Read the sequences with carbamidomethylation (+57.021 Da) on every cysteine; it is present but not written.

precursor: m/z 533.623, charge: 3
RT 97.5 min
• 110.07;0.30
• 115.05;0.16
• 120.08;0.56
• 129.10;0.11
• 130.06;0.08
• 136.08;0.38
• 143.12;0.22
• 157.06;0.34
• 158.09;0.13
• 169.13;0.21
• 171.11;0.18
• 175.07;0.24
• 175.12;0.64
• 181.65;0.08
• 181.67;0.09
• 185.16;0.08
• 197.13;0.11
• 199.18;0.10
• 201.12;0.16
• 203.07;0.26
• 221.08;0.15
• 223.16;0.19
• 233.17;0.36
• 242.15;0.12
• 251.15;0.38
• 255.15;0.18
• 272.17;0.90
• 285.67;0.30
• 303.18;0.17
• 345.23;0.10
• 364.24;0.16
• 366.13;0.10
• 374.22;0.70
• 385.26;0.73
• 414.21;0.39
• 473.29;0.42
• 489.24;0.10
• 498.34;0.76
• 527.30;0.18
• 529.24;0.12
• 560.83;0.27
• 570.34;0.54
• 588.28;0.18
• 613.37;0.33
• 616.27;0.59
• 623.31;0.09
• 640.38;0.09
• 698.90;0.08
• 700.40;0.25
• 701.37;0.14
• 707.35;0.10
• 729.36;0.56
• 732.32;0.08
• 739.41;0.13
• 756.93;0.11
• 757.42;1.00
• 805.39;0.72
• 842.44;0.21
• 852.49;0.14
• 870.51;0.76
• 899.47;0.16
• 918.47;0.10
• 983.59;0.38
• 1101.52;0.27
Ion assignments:
175.12 y(1) +R
272.17 y(2) +P
385.26 y(3) +I
498.34 y(4) +I
613.37 y(5) +D
700.40 y(6) +S
757.42 y(7) +G
870.51 y(8) +I
983.59 y(9) +I
560.83 y(10)++ +H
698.90 y(12)++ +YL
203.07 b(2) +SD
366.13 b(3) +Y
616.27 b(5) +LH
729.36 b(6) +I
842.44 b(7) +I
899.47 b(8) +G
1101.52 b(10) +SD
158.09 y(1)-NH3
255.15 y(2)-NH3
739.41 y(7)-H2O
852.49 y(8)-H2O
175.07 a(2)
588.28 a(5)
143.12 int. IG-CO
171.11 int. IG
223.16 int. LH-CO
251.15 int. LH
364.24 int. LHI
414.21 int. YLH
527.30 int. YLHI
529.24 int. DYLH
110.07 immonium H
136.08 immonium Y
Peptide call: SDYLHIIGSDIIPR
Conf.: firm
PTMs: none
Formula: C72H115N19O22
Theoretical neutral mass: 1597.8464 Da
Share of listed intensity explained: 64%
Protein: Conserved protein (Rv0791c, I6X9T8)
Location: 326-339
Organism: Mycobacterium tuberculosis
Measured neutral mass: 1597.847 Da
Residues the ladder does not order: S1-D2

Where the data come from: Sample origin: Mycobacterium tuberculosis H37Rv. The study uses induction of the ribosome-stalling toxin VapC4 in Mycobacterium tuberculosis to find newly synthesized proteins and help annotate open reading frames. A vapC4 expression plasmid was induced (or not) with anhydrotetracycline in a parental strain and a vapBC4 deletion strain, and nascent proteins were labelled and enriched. Peptides were generated by digestion with trypsin. Spectrometer: Orbitrap Eclipse.